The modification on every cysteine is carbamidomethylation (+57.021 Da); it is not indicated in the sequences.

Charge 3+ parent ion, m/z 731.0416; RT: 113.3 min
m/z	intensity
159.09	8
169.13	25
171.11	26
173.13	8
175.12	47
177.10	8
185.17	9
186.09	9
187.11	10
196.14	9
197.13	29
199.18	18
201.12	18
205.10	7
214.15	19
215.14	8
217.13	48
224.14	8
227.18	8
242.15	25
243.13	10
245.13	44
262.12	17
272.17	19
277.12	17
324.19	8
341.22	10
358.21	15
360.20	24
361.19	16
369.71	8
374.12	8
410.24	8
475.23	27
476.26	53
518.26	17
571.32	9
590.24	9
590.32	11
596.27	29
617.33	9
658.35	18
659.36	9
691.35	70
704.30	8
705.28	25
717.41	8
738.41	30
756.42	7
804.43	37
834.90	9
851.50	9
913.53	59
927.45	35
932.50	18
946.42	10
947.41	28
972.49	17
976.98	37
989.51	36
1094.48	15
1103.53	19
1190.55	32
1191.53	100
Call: VAAFEVLEEDVGQLTNPGFR
Posterior probability: 0.99
Mods: none
Elemental formula: C98H151N25O32
Monoisotopic mass: 2190.0957 Da
Matched intensity: 30%
Taxon: Myxococcus xanthus
Residues whose order the peaks leave open: V1-A2, F4-E5, L7-D10, T15-N16, P17-F19
Fragment annotation: 171.11 = b2, 175.12 = y1, 214.15 = a3, 224.14 = b3-H2O, 242.15 = b3, 374.12 = int(EED), 476.26 = y4, 518.26 = b5, 617.33 = b6, 691.35 = y6, 804.43 = y7, 932.50 = y8, 972.49 = y9-NH3, 989.51 = y9, 1103.53 = b10

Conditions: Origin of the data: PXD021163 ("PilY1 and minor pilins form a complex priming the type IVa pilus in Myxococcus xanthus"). Derived from Myxococcus xanthus DK 1622. Peptides were produced with trypsin as the protease. Instrument = Q Exactive.